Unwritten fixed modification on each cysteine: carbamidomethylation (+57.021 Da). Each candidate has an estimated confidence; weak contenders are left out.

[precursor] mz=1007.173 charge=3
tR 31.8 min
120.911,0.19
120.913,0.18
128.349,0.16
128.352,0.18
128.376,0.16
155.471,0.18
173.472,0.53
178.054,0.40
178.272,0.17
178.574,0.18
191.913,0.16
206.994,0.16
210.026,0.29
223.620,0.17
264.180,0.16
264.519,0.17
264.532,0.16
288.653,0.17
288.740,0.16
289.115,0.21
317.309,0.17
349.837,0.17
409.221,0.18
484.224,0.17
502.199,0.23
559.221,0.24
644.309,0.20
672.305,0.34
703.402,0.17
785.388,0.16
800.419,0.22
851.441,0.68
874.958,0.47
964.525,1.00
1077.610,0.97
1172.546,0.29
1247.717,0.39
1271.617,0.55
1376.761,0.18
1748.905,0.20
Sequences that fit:
1. AGEDVKNESLEVPSGMEGIIINTQVFSR | probable
Theoretical neutral mass: 3018.4968 Da
Cleavages seen: 8 of 27
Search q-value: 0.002
Taxon: Kuenenia stuttgartiensis
Measured neutral mass: 3018.497 Da
Order not fixed by the main ion series: A1-E11, P13-M16, G18-I19, N22-V25, F26-R28
Peak labels:
ion	m/z
y3	409.221
internal-PSGME	502.199
internal-PSGMEG	559.221
y7	851.441
y16(2+)	874.958
y8	964.525
y9	1077.610
b11	1172.546
y11	1247.717
b12	1271.617
y12	1376.761
y16	1748.905

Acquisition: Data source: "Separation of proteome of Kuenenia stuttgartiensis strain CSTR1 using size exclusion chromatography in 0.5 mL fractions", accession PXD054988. The sample under study is from Candidatus Kuenenia stuttgartensis. Recorded for this sample: run type: fraction series; strain: CSTR1; material: cell extract; extract: size exclusion fraction F3 (0.5 mL); fraction: F3. The proteins underwent trypsin digestion. Mass spectrometer Orbitrap Fusion, fragmentation HCD.